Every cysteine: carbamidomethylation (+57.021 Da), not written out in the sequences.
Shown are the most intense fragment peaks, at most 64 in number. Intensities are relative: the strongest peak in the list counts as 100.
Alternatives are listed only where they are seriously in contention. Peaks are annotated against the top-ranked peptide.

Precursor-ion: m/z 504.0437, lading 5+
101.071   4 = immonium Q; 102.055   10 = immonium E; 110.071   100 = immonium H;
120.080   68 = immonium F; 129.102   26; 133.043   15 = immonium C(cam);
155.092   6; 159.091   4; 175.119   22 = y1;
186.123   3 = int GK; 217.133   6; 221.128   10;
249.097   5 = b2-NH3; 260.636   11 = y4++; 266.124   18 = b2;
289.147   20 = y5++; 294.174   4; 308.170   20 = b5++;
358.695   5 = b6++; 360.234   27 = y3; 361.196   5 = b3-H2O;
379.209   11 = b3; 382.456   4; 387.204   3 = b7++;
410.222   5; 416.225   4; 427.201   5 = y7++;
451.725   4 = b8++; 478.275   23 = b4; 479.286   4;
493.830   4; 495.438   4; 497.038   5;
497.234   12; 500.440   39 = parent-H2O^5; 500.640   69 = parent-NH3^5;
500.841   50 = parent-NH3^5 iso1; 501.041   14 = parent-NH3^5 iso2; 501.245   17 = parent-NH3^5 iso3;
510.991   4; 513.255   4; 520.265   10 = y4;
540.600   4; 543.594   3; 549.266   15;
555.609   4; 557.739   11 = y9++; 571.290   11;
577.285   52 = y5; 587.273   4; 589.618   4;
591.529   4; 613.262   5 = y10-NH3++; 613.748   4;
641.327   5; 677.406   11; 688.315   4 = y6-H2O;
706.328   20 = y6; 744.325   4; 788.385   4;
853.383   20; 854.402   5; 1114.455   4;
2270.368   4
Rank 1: HQLVHTGEKPFQCTFEGCGKR
ID confidence: almost certain, 99%
Also possible: nothing close
Modifications: only the fixed ones; Formula: C108H166N34O32S2; Bonds covered: 14 of 20; Neutral mass: 2515.182 Da; Order taken from the database: H1-Q2, K9-Q12, C13-T14, G19-K20

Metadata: organism=Homo sapiens. Conditions of this sample: extract: whole proteome; method: triplex SILAC (light/medium/heavy), basic reversed-phase fractionation, Q Exactive; silac mix: light lenalidomide 1 uM, medium lenalidomide 10 uM, heavy DMSO; fraction: 07. For digestion, trypsin was used. The technique used to fragment the peptides was HCD.